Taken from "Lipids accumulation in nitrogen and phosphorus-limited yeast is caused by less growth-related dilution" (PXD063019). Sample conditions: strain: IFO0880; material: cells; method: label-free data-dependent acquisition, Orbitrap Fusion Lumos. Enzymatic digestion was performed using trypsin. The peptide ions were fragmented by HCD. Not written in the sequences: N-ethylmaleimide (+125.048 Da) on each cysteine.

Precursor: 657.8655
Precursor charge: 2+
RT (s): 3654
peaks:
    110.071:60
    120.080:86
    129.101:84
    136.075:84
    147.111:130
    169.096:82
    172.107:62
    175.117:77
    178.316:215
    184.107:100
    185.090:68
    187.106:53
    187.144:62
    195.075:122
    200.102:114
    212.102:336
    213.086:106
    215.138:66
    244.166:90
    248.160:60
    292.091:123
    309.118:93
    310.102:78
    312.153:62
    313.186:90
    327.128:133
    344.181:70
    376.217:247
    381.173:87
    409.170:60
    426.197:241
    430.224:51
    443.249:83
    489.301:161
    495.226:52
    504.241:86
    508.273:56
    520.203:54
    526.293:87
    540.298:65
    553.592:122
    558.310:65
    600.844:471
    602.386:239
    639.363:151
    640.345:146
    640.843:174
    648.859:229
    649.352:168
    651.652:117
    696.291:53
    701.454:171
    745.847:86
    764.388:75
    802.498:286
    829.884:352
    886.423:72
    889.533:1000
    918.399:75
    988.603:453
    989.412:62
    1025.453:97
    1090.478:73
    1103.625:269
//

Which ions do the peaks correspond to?
129.10 is y1-H2O, 147.11 is y1, 169.10 is int(VS-H2O), 184.11 is a2, 185.09 is int(PN[+0.9840]-CO), 187.11 is int(VS), 195.08 is b2-NH3, 212.10 is b2, 213.09 is int(PN[+0.9840]), 248.16 is y2, 309.12 is b3-H2O, 310.10 is b3-NH3, 312.15 is int(PN[+0.9840]V), 327.13 is b3, 376.22 is y4, 409.17 is b4-NH3, 426.20 is b4, 489.30 is y5, 600.84 is y12²⁺, 602.39 is y6, 648.86 is p-H2O²⁺, 649.35 is p-NH3²⁺, 701.45 is y7, 802.50 is y8, 889.53 is y9, 988.60 is y10, 1103.63 is y11

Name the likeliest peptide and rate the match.
NPN[+0.9840]VSTVILGATK [99%]

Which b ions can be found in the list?
b2, b3 and b4.

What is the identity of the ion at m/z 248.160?
The identity of the m/z 248.160 peak is y2: the last 2 residues (TK), charge 1+.